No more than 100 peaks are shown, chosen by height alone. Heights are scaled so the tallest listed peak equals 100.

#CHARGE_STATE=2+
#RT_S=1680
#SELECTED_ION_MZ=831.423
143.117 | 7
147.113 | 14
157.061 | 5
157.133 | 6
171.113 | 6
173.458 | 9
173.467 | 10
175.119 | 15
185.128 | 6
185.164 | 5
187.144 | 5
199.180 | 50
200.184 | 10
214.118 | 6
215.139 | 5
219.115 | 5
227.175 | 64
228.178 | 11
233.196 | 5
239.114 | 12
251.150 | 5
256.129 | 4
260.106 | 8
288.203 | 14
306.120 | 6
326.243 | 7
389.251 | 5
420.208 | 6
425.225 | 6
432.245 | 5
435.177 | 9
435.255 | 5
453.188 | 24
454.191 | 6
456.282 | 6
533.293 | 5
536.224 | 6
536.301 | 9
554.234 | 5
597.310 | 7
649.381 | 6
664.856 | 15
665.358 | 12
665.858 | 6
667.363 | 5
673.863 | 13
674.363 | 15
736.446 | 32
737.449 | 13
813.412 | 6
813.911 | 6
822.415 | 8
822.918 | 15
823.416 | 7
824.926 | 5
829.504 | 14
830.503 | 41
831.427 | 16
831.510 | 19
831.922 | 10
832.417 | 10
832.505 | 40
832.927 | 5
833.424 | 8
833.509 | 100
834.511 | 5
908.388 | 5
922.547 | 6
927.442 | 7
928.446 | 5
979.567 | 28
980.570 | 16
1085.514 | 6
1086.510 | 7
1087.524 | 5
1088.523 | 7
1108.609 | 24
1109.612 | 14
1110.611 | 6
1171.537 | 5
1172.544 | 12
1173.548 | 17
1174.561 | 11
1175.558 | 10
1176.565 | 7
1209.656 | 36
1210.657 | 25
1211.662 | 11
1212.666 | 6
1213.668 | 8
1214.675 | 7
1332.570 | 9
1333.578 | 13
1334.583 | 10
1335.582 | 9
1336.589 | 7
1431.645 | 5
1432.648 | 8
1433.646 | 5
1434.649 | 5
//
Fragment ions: y1+ = 175.119, y2+ = 288.203, y3+ = 389.251, y6+ = 736.446, y8+ = 922.547, y9+ = 979.567, y10+ = 1108.609, y11+ = 1209.656, y12++ = 673.863, b3+ = 453.188, b4+ = 554.234, y12-H2O++ = 664.856, b3-H2O+ = 435.177, b4-H2O+ = 536.224, b8-H2O+ = 908.388, parent-H2O++ = 822.415, parent++ = 831.427, b3+ isotope = 454.191, y12-H2O++ isotope = 665.358, y12-H2O++ 2nd isotope = 665.858, y12++ isotope = 674.363, y6+ isotope = 737.449, parent-H2O++ isotope = 822.918, parent-H2O++ 2nd isotope = 823.416, parent++ isotope = 831.922, parent++ 2nd isotope = 832.417, y9+ isotope = 980.570, y10+ isotope = 1109.612, y10+ 2nd isotope = 1110.611, y11+ isotope = 1210.657, y11+ 2nd isotope = 1211.662, y11+ 3rd isotope = 1212.666
Likeliest peptide: EWHTEGSVPLHTLR, 99%
Calculated mass: 1660.8322 Da; Matched intensity: 36%; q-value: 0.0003; Stretches of unproven order: E1-W2, S7-V8, P9-H11

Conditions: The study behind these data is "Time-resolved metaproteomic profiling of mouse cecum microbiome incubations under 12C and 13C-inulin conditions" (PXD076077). Protein digestion was performed with trypsin. Spectra were recorded on Orbitrap Fusion using HCD fragmentation.